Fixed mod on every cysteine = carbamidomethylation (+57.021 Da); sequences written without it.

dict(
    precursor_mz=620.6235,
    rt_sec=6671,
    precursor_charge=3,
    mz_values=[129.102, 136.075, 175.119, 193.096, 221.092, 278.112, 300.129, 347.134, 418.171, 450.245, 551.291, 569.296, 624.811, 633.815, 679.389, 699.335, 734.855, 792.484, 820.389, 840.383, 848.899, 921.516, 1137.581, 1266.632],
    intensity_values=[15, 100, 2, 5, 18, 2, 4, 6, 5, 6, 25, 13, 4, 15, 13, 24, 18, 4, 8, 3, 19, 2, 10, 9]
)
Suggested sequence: YGGNAMESEELKTGFAR
Estimated probability: 99%
Alternative assignments: n/a
Calculated monoisotopic mass: 1858.8520 Da
Precursor mass error: -1.8 ppm
Intensity explained: 92%
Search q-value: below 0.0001
Protein match: Acetylglutamate kinase (argB, P59300)
Location: 34-50
Neutral mass: 1858.849 Da
Order not shown by the fragments: S8-E9, G14-A16
Fragment annotation: imm(Y) at 136.075, y1 at 175.119, a2 at 193.096, b2 at 221.092, b3 at 278.112, int. GGNA at 300.129, y4 at 450.245, y5 at 551.291, y10(2+) at 569.296, y11-18(2+) at 624.811, y11(2+) at 633.815, y6 at 679.389, y12(2+) at 699.335, y13(2+) at 734.855, y7 at 792.484, y15(2+) at 820.389, y16-17(2+) at 840.383, y16(2+) at 848.899, y8 at 921.516, y10 at 1137.581, y11 at 1266.632

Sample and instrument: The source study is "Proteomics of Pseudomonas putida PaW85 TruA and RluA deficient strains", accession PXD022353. The analysed material came from Pseudomonas putida KT2440. Sample details: strain: PaW85 (KT2440 isogenic); material: whole cells; genotype: wild type; medium: M9 glucose + casamino acids; time: mid-log phase. enzyme=trypsin. The measurements were made on LTQ Orbitrap XL.